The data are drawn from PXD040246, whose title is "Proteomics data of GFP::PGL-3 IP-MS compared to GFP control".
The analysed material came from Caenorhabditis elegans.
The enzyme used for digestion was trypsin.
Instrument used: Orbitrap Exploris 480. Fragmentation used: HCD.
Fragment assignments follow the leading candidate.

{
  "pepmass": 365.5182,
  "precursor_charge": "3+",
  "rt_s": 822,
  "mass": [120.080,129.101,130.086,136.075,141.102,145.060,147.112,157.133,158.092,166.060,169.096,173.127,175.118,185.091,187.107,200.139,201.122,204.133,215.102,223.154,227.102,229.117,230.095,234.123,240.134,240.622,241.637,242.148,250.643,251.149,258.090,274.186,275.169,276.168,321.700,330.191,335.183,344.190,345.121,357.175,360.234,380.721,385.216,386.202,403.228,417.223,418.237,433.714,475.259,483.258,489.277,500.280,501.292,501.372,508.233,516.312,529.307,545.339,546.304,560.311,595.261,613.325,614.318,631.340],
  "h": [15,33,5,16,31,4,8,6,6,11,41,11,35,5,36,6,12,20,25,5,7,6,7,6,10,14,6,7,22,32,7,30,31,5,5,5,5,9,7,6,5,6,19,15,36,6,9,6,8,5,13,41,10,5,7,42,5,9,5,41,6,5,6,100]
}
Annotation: 175.118 -> y1; 274.186 -> y2; 403.228 -> y3; 500.280 -> y4; 250.643 -> y4++; 251.149 -> b2; 508.233 -> b4; 595.261 -> b5; 158.092 -> y1-NH3; 385.216 -> y3-H2O; 386.202 -> y3-NH3; 483.258 -> y4-NH3; 241.637 -> y4-H2O++; 330.191 -> b3-H2O; 223.154 -> a2; 345.121 -> PC[Carbamidomethyl]S internal
Sequence: IHPC[Carbamidomethyl]SPEVR - 99%
Modified residues: carbamidomethylation on C4
Chemical formula: C46H75N15O14S
Calculated mass: 1093.5339 Da
Explained intensity: 29%
Backbone bonds with an ion: 6 of 8
Protein: Nuclear cap-binding protein subunit 1 (ncbp-1, O01763)
Measured neutral mass: 1093.533 Da